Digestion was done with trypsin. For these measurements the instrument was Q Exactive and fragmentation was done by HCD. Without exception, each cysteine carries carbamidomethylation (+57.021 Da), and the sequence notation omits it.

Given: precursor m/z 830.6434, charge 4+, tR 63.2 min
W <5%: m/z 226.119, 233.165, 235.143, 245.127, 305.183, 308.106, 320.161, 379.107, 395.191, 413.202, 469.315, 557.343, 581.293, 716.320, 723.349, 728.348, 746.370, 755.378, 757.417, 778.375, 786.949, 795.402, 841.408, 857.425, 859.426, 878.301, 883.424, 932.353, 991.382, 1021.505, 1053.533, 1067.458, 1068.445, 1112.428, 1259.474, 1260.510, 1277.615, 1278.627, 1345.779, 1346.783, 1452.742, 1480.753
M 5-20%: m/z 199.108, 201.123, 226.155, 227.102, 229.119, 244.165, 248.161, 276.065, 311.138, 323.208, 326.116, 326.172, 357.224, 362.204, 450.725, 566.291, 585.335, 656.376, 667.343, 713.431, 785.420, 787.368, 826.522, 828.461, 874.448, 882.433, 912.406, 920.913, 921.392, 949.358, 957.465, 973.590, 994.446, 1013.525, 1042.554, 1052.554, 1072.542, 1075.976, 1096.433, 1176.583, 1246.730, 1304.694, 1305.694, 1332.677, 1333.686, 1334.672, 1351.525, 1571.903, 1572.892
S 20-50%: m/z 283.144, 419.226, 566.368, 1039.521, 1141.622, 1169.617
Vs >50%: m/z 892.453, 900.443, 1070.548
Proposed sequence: ISRVEAEDLGVYYCW(ox)QGTHFPQTFGGGTK (more likely than not, 70%)
Precursor neutral mass: 3318.544 Da
Explained peaks:
* 201.123 = b2
* 226.119 = internal PQ
* 229.119 = internal VE
* 245.127 = internal FP
* 248.161 = y2
* 305.183 = y3
* 320.161 = internal GVY
* 357.224 = b3
* 362.204 = y4
* 419.226 = y5
* 450.725 = b8(2+)
* 557.343 = a5
* 566.291 = y6
* 585.335 = b5
* 656.376 = b6
* 667.343 = y7
* 723.349 = y14-NH3(2+)
* 757.417 = a7
* 778.375 = y8-NH3
* 785.420 = b7
* 795.402 = y8
* 874.448 = y9-H2O
* 882.433 = b8-H2O
* 883.424 = b8-NH3
* 892.453 = y9
* 900.443 = b8
* 912.406 = y24(3+)
* 920.913 = b15-NH3(2+)
* 994.446 = y17(2+)
* 1013.525 = b9
* 1021.505 = y10-H2O
* 1039.521 = y10
* 1042.554 = a10
* 1053.533 = b10-NH3
* 1067.458 = y18-NH3(2+)
* 1070.548 = b10
* 1075.976 = y18(2+)
* 1141.622 = a11
* 1169.617 = b11
* 1176.583 = y11
* 1277.615 = y12
* 1278.627 = y12 13C
* 1304.694 = a12
* 1305.694 = a12 13C
* 1332.677 = b12
* 1333.686 = b12 13C